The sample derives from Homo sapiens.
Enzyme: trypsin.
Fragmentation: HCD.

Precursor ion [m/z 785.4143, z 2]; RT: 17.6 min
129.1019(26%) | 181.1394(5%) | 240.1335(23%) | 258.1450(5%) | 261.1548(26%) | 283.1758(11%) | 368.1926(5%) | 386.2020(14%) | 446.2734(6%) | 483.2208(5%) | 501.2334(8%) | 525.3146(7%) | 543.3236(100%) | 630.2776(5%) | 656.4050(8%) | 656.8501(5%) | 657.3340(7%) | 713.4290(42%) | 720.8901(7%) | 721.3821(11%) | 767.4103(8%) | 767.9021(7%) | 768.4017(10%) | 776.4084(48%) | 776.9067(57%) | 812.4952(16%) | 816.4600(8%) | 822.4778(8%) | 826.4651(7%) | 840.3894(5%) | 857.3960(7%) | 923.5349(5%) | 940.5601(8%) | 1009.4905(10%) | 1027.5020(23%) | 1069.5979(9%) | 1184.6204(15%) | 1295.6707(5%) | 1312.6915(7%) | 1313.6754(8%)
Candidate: EKQDEQVGLPGKGGK
Reliability: almost certain
Precursor error: -1.1 ppm
Protein: DNA topoisomerase 2-alpha (TOP2A, P11388)
Species: Homo sapiens
Observed mass: 1568.814 Da
Peak annotations:
129.1019 → y1-H2O
240.1335 → b2-H2O
258.1450 → b2
261.1548 → y3
283.1758 → internal-PGK
368.1926 → b3-H2O
386.2020 → b3
446.2734 → y5
483.2208 → b4-H2O
501.2334 → b4
543.3236 → y6
630.2776 → b5
656.4050 → y7
656.8501 → y13 2+
713.4290 → y8
720.8901 → y14 2+
776.4084 → p-H2O 2+
776.9067 → p-NH3 2+
812.4952 → y9
857.3960 → b7
923.5349 → y10-NH3
940.5601 → y10
1009.4905 → b9-H2O
1027.5020 → b9
1069.5979 → y11
1184.6204 → y12
1295.6707 → y13-NH3
1312.6915 → y13